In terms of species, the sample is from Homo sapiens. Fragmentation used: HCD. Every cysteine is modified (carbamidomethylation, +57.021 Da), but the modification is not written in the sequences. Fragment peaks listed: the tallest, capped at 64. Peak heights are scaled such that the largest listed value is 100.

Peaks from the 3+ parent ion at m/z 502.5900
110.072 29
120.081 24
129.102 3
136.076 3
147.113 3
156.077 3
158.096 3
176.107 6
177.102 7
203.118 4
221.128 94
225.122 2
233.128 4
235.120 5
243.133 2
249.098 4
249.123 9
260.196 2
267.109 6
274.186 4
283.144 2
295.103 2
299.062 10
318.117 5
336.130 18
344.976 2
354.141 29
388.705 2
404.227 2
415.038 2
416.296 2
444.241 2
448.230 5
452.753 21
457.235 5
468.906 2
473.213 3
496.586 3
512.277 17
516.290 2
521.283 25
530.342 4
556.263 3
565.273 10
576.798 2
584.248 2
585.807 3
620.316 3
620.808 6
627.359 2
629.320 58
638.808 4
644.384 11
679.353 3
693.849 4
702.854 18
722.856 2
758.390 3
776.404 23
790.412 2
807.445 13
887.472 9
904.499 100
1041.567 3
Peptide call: TFSEHPYNNLRK
Certainty: 0.99
Modifications: none
Stretches of unproven order: L10-R11
Annotated peaks: 110.072 [immonium H], 120.081 [immonium F], 129.102 [y1-H2O], 136.076 [immonium Y], 147.113 [y1], 221.128 [a2], 235.120 [internal HP], 249.098 [internal EH-H2O], 249.123 [b2], 267.109 [internal EH], 336.130 [internal SEH-H2O], 354.141 [internal SEH], 404.227 [y6(2+)], 416.296 [y3], 444.241 [y7-NH3(2+)], 452.753 [y7(2+)], 468.906 [y11(3+)], 496.586 [parent-H2O(3+)], 521.283 [y8(2+)], 530.342 [y4], 576.798 [y9-H2O(2+)], 584.248 [b5-H2O], 585.807 [y9(2+)], 620.316 [y10-H2O(2+)], 620.808 [y10-NH3(2+)], 627.359 [y5-NH3], 629.320 [y10(2+)], 644.384 [y5], 693.849 [y11-H2O(2+)], 702.854 [y11(2+)], 758.390 [internal PYNNLR], 807.445 [y6], 887.472 [y7-NH3], 904.499 [y7], 1041.567 [y8]